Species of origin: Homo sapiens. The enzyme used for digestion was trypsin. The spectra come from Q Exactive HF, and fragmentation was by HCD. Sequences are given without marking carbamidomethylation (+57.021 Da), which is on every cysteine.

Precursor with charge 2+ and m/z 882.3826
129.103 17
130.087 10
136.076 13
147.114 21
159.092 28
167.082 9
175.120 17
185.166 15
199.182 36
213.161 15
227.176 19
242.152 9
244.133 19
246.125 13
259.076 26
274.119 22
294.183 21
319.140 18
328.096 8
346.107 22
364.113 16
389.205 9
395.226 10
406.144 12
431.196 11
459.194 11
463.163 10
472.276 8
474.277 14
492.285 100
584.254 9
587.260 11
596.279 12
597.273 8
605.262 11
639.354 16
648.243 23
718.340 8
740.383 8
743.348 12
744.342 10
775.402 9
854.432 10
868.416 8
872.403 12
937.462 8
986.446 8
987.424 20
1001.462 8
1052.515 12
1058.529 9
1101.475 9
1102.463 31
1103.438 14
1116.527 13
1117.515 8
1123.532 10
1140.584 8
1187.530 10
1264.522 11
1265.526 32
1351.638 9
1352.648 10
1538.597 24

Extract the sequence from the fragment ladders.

The precursor ion at m/z 882.3826 carries charge 2+, so its neutral mass is 1762.751 Da.

y ladder as read from the C-terminus, with water plus a proton (19.018) as the base:
y1 147.114: +128.096 = K
y2 294.183: +147.069 = F
y3 395.226: +101.043 = T
y4 492.285: +97.059 = P
y5 639.354: +147.069 = F
y6 740.383: +101.029 = T
y7 854.432: +114.049 = N
y8 1001.462: +147.030 = M(+15.99)
y ion 1187.530: +186.068 = a gap (could be W, or A + D, or E + G, in either order)
From the final y ion to the full peptide (MH+): 576.23 = an open gap

b series, N-terminal end first, starting from the mass of a proton (1.007):
b2 259.076: +258.069 = a mass that would fit E + E
b3 406.144: +147.068 = F
b4 463.163: +57.019 = G
b6 648.243: +185.080 = a gap (could be A + N, or G + Q, in either order)

b 463.163 plus y 1187.530 differs from the neutral mass plus two protons by 114.07 = N
b 648.243 plus y 1187.530 differs from the neutral mass plus two protons by 71.01 = A
b 648.243 plus y 1001.462 differs from the neutral mass plus two protons by 115.06 = D

That gives {258.069}FGNADM[+15.9949]NTFPTFK; these steps do not settle the rest.

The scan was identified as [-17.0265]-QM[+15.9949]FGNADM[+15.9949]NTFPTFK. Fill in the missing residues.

Gap 258.069 -> [-17.0265]-QM[+15.9949] (258.067)
Whole peptide: calculated 1762.733 Da, measured 1762.751.

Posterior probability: 99%
Marked peaks: 129.103 y1-H2O | 130.087 y1-NH3 | 147.114 y1 | 259.076 b2 | 294.183 y2 | 319.140 internal FGN | 395.226 y3 | 406.144 b3 | 463.163 b4 | 474.277 y4-H2O | 492.285 y4 | 639.354 y5 | 648.243 b6 | 740.383 y6 | 744.342 y13-H2O^2 | 854.432 y7 | 1001.462 y8 | 1123.532 y10-CH4SO | 1187.530 y10